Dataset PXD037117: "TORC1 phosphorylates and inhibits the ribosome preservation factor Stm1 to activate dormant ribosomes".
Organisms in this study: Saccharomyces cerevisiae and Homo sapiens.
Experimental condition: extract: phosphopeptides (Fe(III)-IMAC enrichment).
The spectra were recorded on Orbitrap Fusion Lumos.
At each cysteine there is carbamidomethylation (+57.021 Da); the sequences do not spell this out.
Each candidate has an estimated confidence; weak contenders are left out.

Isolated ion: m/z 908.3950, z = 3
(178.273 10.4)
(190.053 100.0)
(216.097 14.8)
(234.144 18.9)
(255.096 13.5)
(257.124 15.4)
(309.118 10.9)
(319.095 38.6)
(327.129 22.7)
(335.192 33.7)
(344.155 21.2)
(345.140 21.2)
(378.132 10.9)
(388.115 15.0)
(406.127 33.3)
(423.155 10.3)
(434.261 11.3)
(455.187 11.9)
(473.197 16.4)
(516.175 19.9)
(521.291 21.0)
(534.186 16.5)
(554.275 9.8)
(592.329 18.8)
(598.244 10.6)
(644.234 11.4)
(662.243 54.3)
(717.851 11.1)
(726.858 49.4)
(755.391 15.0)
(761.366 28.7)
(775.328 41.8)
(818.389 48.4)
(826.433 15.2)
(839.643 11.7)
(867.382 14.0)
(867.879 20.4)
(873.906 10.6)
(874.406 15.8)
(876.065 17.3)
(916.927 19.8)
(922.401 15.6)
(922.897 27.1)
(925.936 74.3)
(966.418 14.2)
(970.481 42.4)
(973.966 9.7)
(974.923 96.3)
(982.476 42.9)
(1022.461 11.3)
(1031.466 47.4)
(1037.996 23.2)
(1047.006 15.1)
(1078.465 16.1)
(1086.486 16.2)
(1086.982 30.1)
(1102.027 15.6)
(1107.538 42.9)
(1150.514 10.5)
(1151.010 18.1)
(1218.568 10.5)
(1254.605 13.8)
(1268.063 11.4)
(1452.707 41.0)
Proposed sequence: (+42.01)-M(+15.99)ESQQLSQNS(+79.97)PTFHGSAYASVTSK
Reliability: firm, 99%
Chemical formula: C111H172N31O45PS
Mass error: +1.8 ppm
Precursor neutral mass: 2722.163 Da
Order not shown by the fragments: S7-Q8, N9-S10, P11-T12, G15-S16, S23-K24
Ion assignments:
m/z 234.144: y2
m/z 335.192: y3
m/z 434.261: y4
m/z 521.291: y5
m/z 592.329: y6
m/z 755.391: y7
m/z 826.433: y8
m/z 970.481: y10
m/z 1107.538: y11
m/z 554.275: y11++
m/z 1254.605: y12
m/z 1452.707: y14
m/z 726.858: y14++
m/z 867.382: y16++
m/z 974.923: y18++
m/z 1031.466: y19++
m/z 190.053: b1
m/z 319.095: b2
m/z 406.127: b3
m/z 534.186: b4
m/z 662.243: b5
m/z 775.328: b6
m/z 717.851: y14-H2O++
m/z 761.366: y15-H3PO4++
m/z 818.389: y16-H3PO4++
m/z 922.401: y17-H2O++
m/z 922.897: y17-NH3++
m/z 925.936: y18-H3PO4++
m/z 966.418: y18-NH3++
m/z 982.476: y19-H3PO4++
m/z 1022.461: y19-H2O++
m/z 1086.982: y20-NH3++
m/z 1150.514: y21-H2O++
m/z 1151.010: y21-NH3++
m/z 1218.568: y23-H3PO4++
m/z 255.096: b2-CH4SO
m/z 388.115: b3-H2O
m/z 516.175: b4-H2O
m/z 598.244: b5-CH4SO
m/z 644.234: b5-H2O
m/z 378.132: a3
m/z 216.097: internal SQ
m/z 257.124: internal QQ
m/z 327.129: internal ESQ-H2O
m/z 344.155: internal SQQ
m/z 345.140: internal ESQ
m/z 473.197: internal ESQQ
m/z 867.879: y16++ iso1